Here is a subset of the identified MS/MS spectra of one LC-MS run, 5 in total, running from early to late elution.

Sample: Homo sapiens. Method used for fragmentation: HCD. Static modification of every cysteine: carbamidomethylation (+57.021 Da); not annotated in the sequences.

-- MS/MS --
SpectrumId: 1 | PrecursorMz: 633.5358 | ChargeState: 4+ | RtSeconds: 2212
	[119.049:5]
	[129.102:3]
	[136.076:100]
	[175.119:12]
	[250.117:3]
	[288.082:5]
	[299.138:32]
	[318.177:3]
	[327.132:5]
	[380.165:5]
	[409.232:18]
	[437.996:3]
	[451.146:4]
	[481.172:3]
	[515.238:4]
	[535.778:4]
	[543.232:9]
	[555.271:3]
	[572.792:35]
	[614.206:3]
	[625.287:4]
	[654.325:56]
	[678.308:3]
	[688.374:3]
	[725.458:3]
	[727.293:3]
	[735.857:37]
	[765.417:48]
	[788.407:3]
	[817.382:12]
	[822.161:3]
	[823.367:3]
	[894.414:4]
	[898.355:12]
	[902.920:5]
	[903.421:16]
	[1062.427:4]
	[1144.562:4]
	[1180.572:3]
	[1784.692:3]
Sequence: YYDGDIGNYYYGQGHPMKPHR - almost certain
Source protein: Histone deacetylase 2 (HDAC2, Q92769) | Species: Homo sapiens | Measured neutral mass: 2530.114 Da | Residues the ladder does not order: D3-G4, G7-N8, G12-H15, P16-K18, P19-H20
Explained peaks: imm. Y 136.076, y1 175.119, int DGD 288.082, a2 299.138, b2 327.132, int GQGH 380.165, y3 409.232, int YDGD 451.146, b4-H2O 481.172, y9-NH3++ 535.778, y10++ 572.792, b5 614.206, y11++ 654.325, y17+++ 678.308, b6 727.293, y12++ 735.857, y6 765.417, y13++ 817.382, y15-NH3++ 894.414, b8 898.355, y15++ 902.920, y10 1144.562

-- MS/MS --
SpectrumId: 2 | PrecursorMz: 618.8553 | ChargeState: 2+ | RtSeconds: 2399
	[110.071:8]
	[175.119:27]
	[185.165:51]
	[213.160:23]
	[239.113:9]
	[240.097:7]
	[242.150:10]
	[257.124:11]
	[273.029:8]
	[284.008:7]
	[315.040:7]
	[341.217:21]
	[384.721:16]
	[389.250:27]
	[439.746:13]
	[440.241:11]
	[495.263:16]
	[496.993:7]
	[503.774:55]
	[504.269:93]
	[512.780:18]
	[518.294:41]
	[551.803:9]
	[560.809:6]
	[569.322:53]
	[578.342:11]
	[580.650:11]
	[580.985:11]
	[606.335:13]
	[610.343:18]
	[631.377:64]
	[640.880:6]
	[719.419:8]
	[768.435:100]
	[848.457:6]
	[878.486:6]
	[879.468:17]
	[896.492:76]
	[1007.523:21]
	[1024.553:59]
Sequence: VLQQHLETLR - almost certain
Source protein: High mobility group protein 20A (HMG20A, Q9NP66) | Species: Homo sapiens | Measured neutral mass: 1235.696 Da | Residues the ladder does not order: T8-L9
Explained peaks: imm. H 110.071, y1 175.119, a2 185.165, b2 213.160, int LQ 242.150, int QQ 257.124, b3 341.217, y6++ 384.721, y3 389.250, y7-H2O++ 439.746, y7-NH3++ 440.241, y8-H2O++ 503.774, y8-NH3++ 504.269, y8++ 512.780, y4 518.294, y9-NH3++ 560.809, y9++ 569.322, a5 578.342, b5 606.335, prec-NH3++ 610.343, y5 631.377, b6 719.419, y6 768.435, b7 848.457, y7-H2O 878.486, y7-NH3 879.468, y7 896.492, y8-NH3 1007.523, y8 1024.553

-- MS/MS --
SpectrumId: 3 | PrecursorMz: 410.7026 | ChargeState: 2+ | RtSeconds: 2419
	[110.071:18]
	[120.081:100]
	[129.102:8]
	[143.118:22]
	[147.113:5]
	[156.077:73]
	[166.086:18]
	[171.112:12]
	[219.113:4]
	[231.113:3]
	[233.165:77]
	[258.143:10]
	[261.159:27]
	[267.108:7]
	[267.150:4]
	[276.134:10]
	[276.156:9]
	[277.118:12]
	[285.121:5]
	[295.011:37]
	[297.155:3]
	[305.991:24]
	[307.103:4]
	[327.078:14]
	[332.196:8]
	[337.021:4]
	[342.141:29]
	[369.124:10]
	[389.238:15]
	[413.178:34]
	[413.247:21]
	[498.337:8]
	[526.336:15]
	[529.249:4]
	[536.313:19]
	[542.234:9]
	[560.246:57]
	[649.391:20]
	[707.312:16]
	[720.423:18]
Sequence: LFFAGEH - almost certain
Source protein: Lysine-specific histone demethylase 1A (KDM1A, O60341) | Species: Homo sapiens | Measured neutral mass: 819.391 Da | Residues the ladder does not order: none
Explained peaks: imm. H 110.071, imm. F 120.081, y1 156.077, int FA 219.113, a2 233.165, b2 261.159, y2-H2O 267.108, int FAG 276.134, y2 285.121, y3 342.141, y4 413.178, y5-H2O 542.234, y5 560.246, y6 707.312

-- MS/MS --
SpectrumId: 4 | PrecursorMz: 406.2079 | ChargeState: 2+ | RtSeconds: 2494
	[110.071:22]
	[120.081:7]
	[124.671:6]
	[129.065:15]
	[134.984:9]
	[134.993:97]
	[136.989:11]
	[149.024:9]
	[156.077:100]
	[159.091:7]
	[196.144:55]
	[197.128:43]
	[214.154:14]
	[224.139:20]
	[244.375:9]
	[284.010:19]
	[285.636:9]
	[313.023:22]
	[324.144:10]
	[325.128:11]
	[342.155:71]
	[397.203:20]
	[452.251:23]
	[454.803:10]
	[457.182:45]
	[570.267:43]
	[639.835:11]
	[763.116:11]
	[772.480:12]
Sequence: QILDWH - almost certain
Source protein: Lysine-specific histone demethylase 1A (KDM1A, O60341) | Species: Homo sapiens | Measured neutral mass: 810.401 Da | Residues the ladder does not order: Q1-I2
Explained peaks: imm. H 110.071, y1 156.077, imm. W 159.091, a2 214.154, b2-H2O 224.139, y4++ 285.636, y2-H2O 324.144, y2 342.155, prec-H2O++ 397.203, b4-H2O 452.251, y3 457.182, y4 570.267

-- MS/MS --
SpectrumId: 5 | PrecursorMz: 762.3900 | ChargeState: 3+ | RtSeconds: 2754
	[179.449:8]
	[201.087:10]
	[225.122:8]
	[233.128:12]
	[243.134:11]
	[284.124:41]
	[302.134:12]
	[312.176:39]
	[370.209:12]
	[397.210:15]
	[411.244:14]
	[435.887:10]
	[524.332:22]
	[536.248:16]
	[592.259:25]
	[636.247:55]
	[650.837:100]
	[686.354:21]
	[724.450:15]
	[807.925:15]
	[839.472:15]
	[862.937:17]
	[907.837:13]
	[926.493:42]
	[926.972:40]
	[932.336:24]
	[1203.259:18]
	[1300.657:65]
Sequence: EATLQQLEAPYNSDTVLVHR via the M+1 peak - highly likely
Source protein: Lysine-specific histone demethylase 1A (KDM1A, O60341) | Species: Homo sapiens | Measured neutral mass: 2284.148 Da (M+1 peak) | Residues the ladder does not order: E1-A2, L4-E8, P10-N12, T15-V16, H19-R20
Explained peaks: b2 201.087, int LE-H2O 225.122, int LE 243.134, b3-H2O 284.124, b3 302.134, y2 312.176, int LQQ 370.209, b4-H2O 397.210, y3 411.244, y4 524.332, y11++ 650.837, y12++ 686.354, y6 724.450, y7 839.472, y15-NH3++ 862.937, y8 926.493, y16-NH3++ 926.972, y11 1300.657